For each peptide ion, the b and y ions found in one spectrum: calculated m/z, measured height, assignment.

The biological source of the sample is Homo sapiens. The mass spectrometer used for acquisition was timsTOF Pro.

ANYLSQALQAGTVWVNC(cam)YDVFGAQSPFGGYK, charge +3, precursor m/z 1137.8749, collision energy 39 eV
349.15 680 (b3); 462.23 747 (b4)
668.34 848 (y6); 748.36 453 (b7)
755.37 671 (y7); 861.45 563 (b8)
883.43 428 (y8); 905.40 999 (y16^2)
989.51 92 (b9); 1011.49 436 (y10)
1047.97 630 (y18^2); 1060.54 227 (b10)
1158.56 503 (y11); 1212.06 890 (y22^2)
1276.09 923 (y23^2); 1317.68 369 (b13)

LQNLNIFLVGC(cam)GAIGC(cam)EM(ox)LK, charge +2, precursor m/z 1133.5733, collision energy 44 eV
407.23 166 (y3); 536.27 969 (y4)
583.32 590 (b5); 696.31 976 (y5)
696.40 999 (b6); 753.33 68 (y6)
843.47 189 (b7); 866.41 696 (y7)
956.56 779 (b8); 1055.62 68 (b9)
1154.50 227 (y10); 1211.52 303 (y11)
1310.59 220 (y12); 1570.84 409 (b15)

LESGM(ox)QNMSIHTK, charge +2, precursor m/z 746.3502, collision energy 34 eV
243.13 850 (b2); 248.16 999 (y2)
330.17 91 (b3); 385.22 421 (y3)
498.30 65 (y4); 534.22 334 (b5)
585.34 516 (y5); 662.28 490 (b6)
716.38 113 (y6); 776.32 276 (b7)
830.42 283 (y7); 907.36 174 (b8)
958.48 243 (y8); 994.40 218 (b9)
1105.51 116 (y9); 1107.48 207 (b10)
1162.53 203 (y10); 1244.54 196 (b11)
1249.57 142 (y11)

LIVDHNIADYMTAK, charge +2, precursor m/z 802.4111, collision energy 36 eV
227.18 500 (b2); 319.20 519 (y3)
441.27 653 (b4); 450.24 599 (y4)
578.33 999 (b5); 613.30 586 (y5)
692.37 693 (b6); 728.33 613 (y6)
799.37 859 (y7); 805.46 466 (b7)
912.45 573 (y8); 991.52 400 (b9)
1026.49 539 (y9); 1154.58 253 (b10)
1163.55 440 (y10); 1278.58 193 (y11)
1285.62 67 (b11)

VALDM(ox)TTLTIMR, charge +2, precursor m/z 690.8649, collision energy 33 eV
284.20 60 (b3); 306.16 999 (y2)
419.24 409 (y3); 520.29 906 (y4)
546.26 349 (b5); 633.38 395 (y5)
647.31 297 (b6); 734.42 497 (y6)
748.35 251 (b7); 835.47 293 (y7)
861.44 400 (b8); 982.51 395 (y8)
1075.57 465 (b10); 1097.53 102 (y9)